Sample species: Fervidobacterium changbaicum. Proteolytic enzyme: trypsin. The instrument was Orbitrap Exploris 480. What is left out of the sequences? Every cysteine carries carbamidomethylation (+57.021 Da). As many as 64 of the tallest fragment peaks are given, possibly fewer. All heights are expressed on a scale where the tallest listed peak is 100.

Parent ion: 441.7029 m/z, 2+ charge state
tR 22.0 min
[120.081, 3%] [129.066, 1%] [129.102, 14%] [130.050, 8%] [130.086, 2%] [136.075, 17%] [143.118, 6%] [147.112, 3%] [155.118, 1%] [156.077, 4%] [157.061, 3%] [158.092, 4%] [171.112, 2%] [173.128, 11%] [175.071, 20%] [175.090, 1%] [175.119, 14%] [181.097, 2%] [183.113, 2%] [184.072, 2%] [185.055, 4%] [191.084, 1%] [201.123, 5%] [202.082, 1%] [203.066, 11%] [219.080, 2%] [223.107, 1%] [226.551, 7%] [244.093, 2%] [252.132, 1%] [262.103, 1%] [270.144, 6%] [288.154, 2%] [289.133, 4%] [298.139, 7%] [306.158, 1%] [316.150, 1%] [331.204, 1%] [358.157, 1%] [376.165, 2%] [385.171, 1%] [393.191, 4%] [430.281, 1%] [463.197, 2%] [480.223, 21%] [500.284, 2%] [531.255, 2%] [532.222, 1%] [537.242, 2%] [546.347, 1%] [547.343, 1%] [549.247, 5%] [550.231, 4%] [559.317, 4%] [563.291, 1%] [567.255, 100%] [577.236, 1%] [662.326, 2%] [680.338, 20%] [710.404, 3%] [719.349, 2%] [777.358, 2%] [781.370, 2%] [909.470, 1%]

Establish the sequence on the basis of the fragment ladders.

The neutral mass of the precursor (m/z 441.7029, 2+) is 881.391 Da.

Reading the y ions from the C-terminus, with water plus a proton (19.018) as the start:
y1 175.119: +156.101 = R
y2 306.158: +131.039 = M
y3 393.191: +87.033 = S
y4 480.223: +87.032 = S
y5 567.255: +87.032 = S
y6 680.338: +113.083 = L/I
Beyond the last y ion, up to the whole peptide (MH+): 202.06 = possibly A + M, or D + S (order not shown)

Series: b; read from: N-terminus; start: a proton (1.007):
b2 203.066: +202.059 = possibly A + M, or D + S (order not shown)
b3 316.150: +113.084 = L/I

Sequence with mass gaps: [gap 202.059]LSSSMR. L stands for leucine or isoleucine, which have the same mass.

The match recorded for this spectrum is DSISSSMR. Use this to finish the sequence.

DS weighs 202.059, for the gap of 202.059.
Its calculated mass is 881.391 Da, and the precursor gives 881.391.

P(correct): 99%
Annotation: 567.255 is y5; 480.223 is y4; 680.338 is y6; 175.071 is a2; 175.119 is y1; 203.066 is b2; 173.128 is int. SI-CO; 298.139 is b3-H2O; 549.247 is y5-H2O; 201.123 is int. SI; 393.191 is y3; 550.231 is y5-NH3; 289.133 is y2-NH3; 185.055 is b2-H2O; 158.092 is y1-NH3; 376.165 is y3-NH3; 244.093 is int. SSS-H2O; 183.113 is int. SI-H2O; 288.154 is a3; 463.197 is y4-NH3; 662.326 is y6-H2O; 219.080 is int. SM; 306.158 is y2; 262.103 is int. SSS; 191.084 is int. SM-CO; 385.171 is b4-H2O; 316.150 is b3